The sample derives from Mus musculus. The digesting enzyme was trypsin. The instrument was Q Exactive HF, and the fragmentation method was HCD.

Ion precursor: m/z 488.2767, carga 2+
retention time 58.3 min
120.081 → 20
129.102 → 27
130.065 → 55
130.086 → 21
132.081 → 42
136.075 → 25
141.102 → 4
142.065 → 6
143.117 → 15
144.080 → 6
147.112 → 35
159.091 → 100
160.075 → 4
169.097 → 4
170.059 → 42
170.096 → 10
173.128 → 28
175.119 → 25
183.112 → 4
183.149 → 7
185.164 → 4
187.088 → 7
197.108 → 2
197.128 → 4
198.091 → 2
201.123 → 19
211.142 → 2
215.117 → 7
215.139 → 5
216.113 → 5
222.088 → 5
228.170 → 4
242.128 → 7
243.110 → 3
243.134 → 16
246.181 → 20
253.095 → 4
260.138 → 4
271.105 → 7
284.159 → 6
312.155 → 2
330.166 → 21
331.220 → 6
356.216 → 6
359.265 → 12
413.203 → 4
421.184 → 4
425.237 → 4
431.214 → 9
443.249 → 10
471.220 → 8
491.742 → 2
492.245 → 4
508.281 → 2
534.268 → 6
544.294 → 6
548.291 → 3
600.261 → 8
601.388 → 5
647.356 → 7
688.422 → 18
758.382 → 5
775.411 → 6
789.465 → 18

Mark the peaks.
immonium W at 159.091; y1 at 147.112; y1-H2O at 129.102; y1-NH3 at 130.086; int. SLE at 330.166; y2 at 246.181; y7 at 789.465; y6 at 688.422; y3 at 359.265; int. SLEL at 443.249; int. TSLE at 431.214; int. LEL at 356.216; y5 at 601.388; a2 at 260.138; y2-H2O at 228.170; int. SLE-H2O at 312.155

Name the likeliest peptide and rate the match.
WTSLELVK
ID confidence: 99%
Lower-ranked matches: none close

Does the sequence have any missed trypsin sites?
No missed sites.